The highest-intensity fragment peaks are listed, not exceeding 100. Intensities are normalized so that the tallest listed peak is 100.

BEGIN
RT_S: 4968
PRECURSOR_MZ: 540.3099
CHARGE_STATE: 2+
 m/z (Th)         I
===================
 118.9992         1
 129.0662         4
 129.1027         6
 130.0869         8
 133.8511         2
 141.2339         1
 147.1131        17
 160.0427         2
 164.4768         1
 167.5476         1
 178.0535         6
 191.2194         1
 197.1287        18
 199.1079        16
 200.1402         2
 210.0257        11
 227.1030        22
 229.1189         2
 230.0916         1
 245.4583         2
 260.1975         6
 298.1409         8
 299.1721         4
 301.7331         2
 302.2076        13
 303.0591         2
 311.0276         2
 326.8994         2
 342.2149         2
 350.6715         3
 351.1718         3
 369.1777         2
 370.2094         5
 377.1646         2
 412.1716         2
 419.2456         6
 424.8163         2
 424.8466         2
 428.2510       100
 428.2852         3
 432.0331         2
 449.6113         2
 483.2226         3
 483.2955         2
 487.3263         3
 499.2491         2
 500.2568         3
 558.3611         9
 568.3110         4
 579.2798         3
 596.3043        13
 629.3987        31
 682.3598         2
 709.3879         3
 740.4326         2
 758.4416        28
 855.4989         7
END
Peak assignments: y1-H2O at 129.1027; y1-NH3 at 130.0869; y1 at 147.1131; a2 at 197.1287; int(PE-CO) at 199.1079; int(PE) at 227.1030; y2 at 260.1975; int(PEA) at 298.1409; int(ANL) at 299.1721; int(PEAA) at 369.1777; int(AANL) at 370.2094; y8-H2O^2+ at 419.2456; y8^2+ at 428.2510; int(PEAAN) at 483.2226; y4 at 487.3263; y5 at 558.3611; int(PEAANL) at 596.3043; y6 at 629.3987; y7-H2O at 740.4326; y7 at 758.4416; y8 at 855.4989
Peptide: [Gln->pyro-Glu]-QIPEAANLIK
Match confidence: very strong, 99%
Elemental formula: C49H82N12O15
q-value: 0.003
Protein's organism: Homo sapiens
Measured neutral mass: 1078.605 Da

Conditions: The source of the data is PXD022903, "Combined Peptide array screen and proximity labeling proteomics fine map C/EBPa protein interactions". This one is from Homo sapiens. Recorded for this sample: strain: NB4; material: cells; extract: neutravidin pulldown of biotinylated proteins; method: BioID, label-free DDA, Q Exactive HF-X. Enzymatic digestion was performed using trypsin. Which fragmentation method? HCD.